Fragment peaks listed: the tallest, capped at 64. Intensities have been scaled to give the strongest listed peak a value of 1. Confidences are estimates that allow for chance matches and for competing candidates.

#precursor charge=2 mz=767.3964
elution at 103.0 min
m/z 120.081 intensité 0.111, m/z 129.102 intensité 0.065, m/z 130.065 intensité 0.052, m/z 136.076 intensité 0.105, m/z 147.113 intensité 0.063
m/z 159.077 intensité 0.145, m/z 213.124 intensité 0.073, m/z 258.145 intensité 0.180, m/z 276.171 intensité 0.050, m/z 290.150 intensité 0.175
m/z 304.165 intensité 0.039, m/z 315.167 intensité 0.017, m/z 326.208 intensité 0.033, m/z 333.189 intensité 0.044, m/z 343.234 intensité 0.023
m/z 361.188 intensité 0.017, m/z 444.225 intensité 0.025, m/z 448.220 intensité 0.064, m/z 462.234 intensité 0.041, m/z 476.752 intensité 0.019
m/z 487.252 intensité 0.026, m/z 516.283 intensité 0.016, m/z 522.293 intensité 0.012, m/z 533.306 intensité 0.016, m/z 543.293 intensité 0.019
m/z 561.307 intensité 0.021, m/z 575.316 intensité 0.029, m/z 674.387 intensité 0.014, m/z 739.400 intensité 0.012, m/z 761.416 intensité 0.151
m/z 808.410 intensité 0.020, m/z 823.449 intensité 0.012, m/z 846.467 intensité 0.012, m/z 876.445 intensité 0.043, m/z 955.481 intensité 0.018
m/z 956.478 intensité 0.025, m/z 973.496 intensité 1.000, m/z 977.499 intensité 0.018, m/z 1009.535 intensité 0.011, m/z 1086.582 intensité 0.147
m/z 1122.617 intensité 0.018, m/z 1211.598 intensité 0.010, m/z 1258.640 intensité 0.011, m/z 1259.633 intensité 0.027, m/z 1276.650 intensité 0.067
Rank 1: SAVW[Trp->Kynurenin]LPDSVLEASR
Probability correct: 0.90
PTMs: oxidation to kynurenine on W4; Elemental formula: C67H108N18O23; Monoisotopic mass: 1532.7835 Da; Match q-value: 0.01; Protein match: DNA topoisomerase 3-alpha (TOP3A, Q13472); Protein positions: 687-700; Order taken from the database: S1-A2, A12-R14
Fragment matches: 159.077: b2; 258.145: b3; 276.171: internal W[Trp->Kynurenin]L-CO; 290.150: internal VW[Trp->Kynurenin]; 304.165: internal W[Trp->Kynurenin]L; 333.189: y3; 361.188: internal AVW[Trp->Kynurenin]; 444.225: y4-H2O; 448.220: b4; 462.234: y4; 487.252: y9++; 533.306: a5; 543.293: b5-H2O; 561.307: b5; 575.316: y5; 674.387: y6; 761.416: y7; 876.445: y8; 955.481: y9-H2O; 956.478: y9-NH3; 973.496: y9; 1086.582: y10; 1258.640: y11-H2O; 1259.633: y11-NH3; 1276.650: y11

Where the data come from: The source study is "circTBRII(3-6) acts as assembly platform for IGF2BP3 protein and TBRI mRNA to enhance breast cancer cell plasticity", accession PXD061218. Origin (species): Homo sapiens. Conditions of this sample: strain: MDA-MB-231; material: cell lysate; extract: RNA pull-down with biotinylated antisense probe, on-bead tryptic digest. Proteolysis: trypsin. Setup: Orbitrap Exploris 480, HCD.